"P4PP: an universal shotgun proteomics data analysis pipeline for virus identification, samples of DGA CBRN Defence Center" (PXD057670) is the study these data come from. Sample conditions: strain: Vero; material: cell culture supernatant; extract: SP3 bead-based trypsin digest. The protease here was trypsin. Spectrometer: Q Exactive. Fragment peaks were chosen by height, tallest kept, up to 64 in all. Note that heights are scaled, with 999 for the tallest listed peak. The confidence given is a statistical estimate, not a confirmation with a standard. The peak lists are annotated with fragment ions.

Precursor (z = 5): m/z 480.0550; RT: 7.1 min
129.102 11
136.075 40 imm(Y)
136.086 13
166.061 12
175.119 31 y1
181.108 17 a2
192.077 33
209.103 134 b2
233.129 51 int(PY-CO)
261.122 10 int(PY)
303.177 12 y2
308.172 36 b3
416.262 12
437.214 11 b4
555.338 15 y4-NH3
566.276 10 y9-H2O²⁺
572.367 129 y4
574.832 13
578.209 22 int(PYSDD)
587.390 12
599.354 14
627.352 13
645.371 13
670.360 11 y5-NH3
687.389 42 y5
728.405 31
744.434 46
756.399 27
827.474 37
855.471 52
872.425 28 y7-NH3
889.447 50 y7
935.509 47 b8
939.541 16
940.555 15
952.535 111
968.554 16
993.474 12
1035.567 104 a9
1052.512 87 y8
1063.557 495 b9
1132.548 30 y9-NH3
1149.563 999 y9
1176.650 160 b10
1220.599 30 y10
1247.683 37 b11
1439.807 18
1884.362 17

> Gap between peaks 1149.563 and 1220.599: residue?
That is a gap of 71.036, so it matches alanine (A) (residue mass 71.037).

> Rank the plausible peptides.
AHVETLRQQLAPYSDDLRQR (near certain, 99%)